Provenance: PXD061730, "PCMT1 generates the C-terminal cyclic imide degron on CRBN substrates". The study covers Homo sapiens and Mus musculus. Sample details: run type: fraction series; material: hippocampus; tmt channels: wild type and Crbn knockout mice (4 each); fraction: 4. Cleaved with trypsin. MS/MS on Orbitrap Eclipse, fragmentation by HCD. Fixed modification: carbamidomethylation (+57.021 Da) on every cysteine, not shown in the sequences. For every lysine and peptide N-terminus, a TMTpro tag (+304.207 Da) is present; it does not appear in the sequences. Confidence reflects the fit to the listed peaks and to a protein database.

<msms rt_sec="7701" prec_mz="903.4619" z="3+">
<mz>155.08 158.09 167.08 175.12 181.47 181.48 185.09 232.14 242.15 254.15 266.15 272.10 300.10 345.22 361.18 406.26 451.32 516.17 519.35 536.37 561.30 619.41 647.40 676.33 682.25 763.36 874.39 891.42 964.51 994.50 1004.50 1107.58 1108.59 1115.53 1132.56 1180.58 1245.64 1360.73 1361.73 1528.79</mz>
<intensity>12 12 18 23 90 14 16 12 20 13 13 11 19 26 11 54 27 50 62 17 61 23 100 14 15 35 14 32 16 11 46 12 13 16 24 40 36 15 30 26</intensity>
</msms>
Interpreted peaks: [(158.09, "y1-NH3"), (167.08, "internal PS-H2O"), (175.12, "y1"), (185.09, "internal PS"), (232.14, "y2"), (242.15, "internal LQ"), (345.22, "y3"), (406.26, "b1"), (519.35, "b2"), (561.30, "y5"), (619.41, "a3"), (647.40, "b3"), (676.33, "y6"), (763.36, "y7"), (874.39, "y8-NH3"), (891.42, "y8"), (964.51, "b5"), (1004.50, "y9"), (1115.53, "y10-NH3"), (1132.56, "y10"), (1180.58, "b7"), (1245.64, "y11"), (1528.79, "y14")]
Match: TLQW(+15.99)DTDPSVLQLQSDSELGR, probability 75%